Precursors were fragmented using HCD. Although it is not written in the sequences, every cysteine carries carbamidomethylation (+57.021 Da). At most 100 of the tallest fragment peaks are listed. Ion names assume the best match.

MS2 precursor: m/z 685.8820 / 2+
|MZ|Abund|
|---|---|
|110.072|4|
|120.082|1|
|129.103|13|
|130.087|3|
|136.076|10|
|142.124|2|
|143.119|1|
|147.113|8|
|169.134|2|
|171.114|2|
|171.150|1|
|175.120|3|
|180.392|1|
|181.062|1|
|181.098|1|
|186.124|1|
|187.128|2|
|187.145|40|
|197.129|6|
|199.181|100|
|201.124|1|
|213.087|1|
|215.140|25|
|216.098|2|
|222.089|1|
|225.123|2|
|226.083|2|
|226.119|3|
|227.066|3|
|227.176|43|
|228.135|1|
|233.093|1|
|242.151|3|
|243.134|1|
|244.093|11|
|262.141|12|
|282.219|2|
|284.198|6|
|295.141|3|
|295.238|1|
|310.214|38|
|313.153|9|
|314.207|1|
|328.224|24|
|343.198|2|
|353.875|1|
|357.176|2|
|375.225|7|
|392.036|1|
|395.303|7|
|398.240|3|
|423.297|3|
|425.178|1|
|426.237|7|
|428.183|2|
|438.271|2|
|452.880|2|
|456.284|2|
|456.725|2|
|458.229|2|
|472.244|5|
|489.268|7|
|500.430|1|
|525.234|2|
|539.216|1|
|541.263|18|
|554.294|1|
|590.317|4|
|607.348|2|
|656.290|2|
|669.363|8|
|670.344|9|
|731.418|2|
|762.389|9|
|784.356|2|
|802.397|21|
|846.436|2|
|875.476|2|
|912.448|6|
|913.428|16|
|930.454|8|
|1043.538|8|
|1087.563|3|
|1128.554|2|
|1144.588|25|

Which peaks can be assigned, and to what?
m/z 147.11: y1
m/z 262.14: y2
m/z 375.23: y3
m/z 489.27: y4
m/z 590.32: y5
m/z 802.40: y7
m/z 930.45: y8
m/z 1043.54: y9
m/z 1144.59: y10
m/z 227.18: b2
m/z 328.22: b3
m/z 129.10: y1-H2O
m/z 130.09: y1-NH3
m/z 472.24: y4-NH3
m/z 669.36: y6-H2O
m/z 670.34: y6-NH3
m/z 912.45: y8-H2O
m/z 913.43: y8-NH3
m/z 456.73: y8-H2O^2+
m/z 310.21: b3-H2O
m/z 423.30: b4-H2O
m/z 199.18: a2
m/z 187.15: int(IT-CO)
m/z 197.13: int(IT-H2O)
m/z 213.09: int(DP)
m/z 215.14: int(IT)
m/z 216.10: int(TN)
m/z 228.14: int(NL)
m/z 242.15: int(LQ)
m/z 244.09: int(QD)
m/z 295.14: int(PTN-H2O)
m/z 313.15: int(PTN)
m/z 343.20: int(TLQ)
m/z 357.18: int(LQD)
m/z 426.24: int(PTNL)
m/z 456.28: int(ITLQ)
m/z 458.23: int(TLQD)
m/z 541.26: int(PTNLD)

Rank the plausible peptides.
* IITLQDPTNLDK: 99%

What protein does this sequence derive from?
RING-type E3 ubiquitin-protein ligase PPIL2 (PPIL2, Q13356), residues 155 to 166.

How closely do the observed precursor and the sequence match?
The calculated m/z is 685.8799, so the error is +3.0 ppm.

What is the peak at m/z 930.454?
m/z: 930.454 | Ion: y8 | Description: the last 8 residues (QDPTNLDK), charge 1+